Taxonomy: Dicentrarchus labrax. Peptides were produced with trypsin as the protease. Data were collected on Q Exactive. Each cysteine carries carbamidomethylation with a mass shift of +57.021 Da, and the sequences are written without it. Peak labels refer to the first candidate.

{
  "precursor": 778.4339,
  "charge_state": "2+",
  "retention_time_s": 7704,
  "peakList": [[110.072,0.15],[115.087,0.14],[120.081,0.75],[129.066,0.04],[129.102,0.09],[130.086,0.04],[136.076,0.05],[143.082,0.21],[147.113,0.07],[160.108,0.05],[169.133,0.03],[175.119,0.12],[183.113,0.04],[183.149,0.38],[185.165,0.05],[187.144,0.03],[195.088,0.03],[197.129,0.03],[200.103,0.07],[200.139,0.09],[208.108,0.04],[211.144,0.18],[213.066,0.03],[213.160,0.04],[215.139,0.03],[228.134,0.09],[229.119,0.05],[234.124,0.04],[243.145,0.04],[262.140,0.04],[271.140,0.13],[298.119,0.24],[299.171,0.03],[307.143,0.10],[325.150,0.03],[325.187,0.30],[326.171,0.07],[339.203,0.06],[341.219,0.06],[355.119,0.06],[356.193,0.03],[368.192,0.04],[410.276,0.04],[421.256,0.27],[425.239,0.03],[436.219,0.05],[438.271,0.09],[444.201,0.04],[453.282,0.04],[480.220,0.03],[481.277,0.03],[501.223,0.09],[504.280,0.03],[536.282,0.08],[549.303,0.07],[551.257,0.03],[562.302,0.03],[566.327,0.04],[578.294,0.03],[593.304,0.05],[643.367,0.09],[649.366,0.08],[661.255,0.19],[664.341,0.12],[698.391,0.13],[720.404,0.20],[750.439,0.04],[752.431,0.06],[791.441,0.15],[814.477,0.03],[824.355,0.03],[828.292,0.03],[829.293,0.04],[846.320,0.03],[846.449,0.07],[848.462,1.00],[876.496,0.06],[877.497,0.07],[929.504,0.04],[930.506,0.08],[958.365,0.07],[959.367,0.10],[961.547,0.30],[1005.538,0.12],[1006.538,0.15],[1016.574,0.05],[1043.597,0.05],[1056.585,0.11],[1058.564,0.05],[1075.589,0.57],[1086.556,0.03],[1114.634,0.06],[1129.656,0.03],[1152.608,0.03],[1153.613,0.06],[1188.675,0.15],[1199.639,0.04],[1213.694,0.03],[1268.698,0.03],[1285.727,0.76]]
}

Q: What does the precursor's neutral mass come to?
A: The calculation (m/z − 1.00728) × 2 returns 1554.853 Da.

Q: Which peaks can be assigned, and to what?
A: 175.119: y1 | 421.256: y3 | 536.282: y4 | 649.366: y5 | 720.404: y6 | 791.441: y7 | 848.462: y8 | 961.547: y9 | 1075.589: y10 | 1188.675: y11 | 1285.727: y12 | 643.367: y12^2+ | 143.082: b2 | 271.140: b3 | 368.192: b4 | 481.277: b5 | 1058.564: y10-NH3 | 1268.698: y12-NH3 | 698.391: y13-H2O^2+ | 578.294: b6-NH3 | 115.087: a2 | 243.145: a3 | 453.282: a5 | 129.066: GA internal | 183.149: PI-CO internal | 200.103: AQ internal | 200.139: IN-CO internal | 211.144: PI internal | 228.134: IN internal | 229.119: LD internal | 325.187: PIN internal | 339.203: QPI internal | 341.219: INL internal | 356.193: NLGA internal | 438.271: PINL internal | 566.327: PINLGA internal | 120.081: imm. F

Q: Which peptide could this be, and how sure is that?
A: {"AAQPINLGAALDFVR": 0.99}

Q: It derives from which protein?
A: Collagen type VI alpha 3 chain (A0A8C4H2E7), residues 307 to 321; number of other genes with the same peptide: 2.

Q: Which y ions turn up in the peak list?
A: y1, y3, y4, y5, y6, y7, y8, y9, y10, y11 and y12.

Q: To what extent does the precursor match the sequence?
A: The calculated m/z comes out at 778.4332, for an error of +0.9 ppm.

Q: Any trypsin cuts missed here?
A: Missed sites: 0.